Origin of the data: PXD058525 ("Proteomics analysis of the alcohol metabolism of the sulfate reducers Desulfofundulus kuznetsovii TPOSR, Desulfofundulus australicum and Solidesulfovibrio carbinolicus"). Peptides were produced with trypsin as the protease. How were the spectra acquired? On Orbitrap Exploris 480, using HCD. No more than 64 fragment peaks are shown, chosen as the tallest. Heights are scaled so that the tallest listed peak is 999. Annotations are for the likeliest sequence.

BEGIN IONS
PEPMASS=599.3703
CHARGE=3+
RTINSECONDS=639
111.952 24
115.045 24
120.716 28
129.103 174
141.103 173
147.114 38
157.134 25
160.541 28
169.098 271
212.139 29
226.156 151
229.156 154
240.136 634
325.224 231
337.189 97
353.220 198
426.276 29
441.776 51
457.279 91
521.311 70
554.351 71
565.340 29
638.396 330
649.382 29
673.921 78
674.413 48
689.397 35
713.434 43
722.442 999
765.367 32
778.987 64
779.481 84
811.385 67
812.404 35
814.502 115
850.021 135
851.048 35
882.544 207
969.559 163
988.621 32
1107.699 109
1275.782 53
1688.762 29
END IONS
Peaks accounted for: 147.114: y1, 457.279: y5, 882.544: y9, 441.776: y9++, 1107.699: y11, 554.351: y11++, 1275.782: y13, 638.396: y13++, 673.921: y14++, 722.442: y15++, 778.987: y16++, 814.502: y17++, 850.021: y18++, 169.098: b2, 240.136: b3, 353.220: b4, 521.311: b6, 689.397: b8, 129.103: y1-H2O, 713.434: y15-H2O++, 141.103: a2, 212.139: a3, 325.224: a4, 226.156: internal PK, 337.189: internal PAPA, 426.276: internal KPVT
Suggested sequence: PAAIPAPAPKPVTKPAAAK
ID confidence: almost certain, 99%
PTMs: none | Chemical formula: C84H142N22O21 | Calculated monoisotopic mass: 1795.0720 Da | Share of listed intensity explained: 84% | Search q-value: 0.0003 | Source protein: Chemotaxis protein (C3Y92_13255, A0A4P6HLV4) | Location: 627-645 | Precursor neutral mass: 1795.089 Da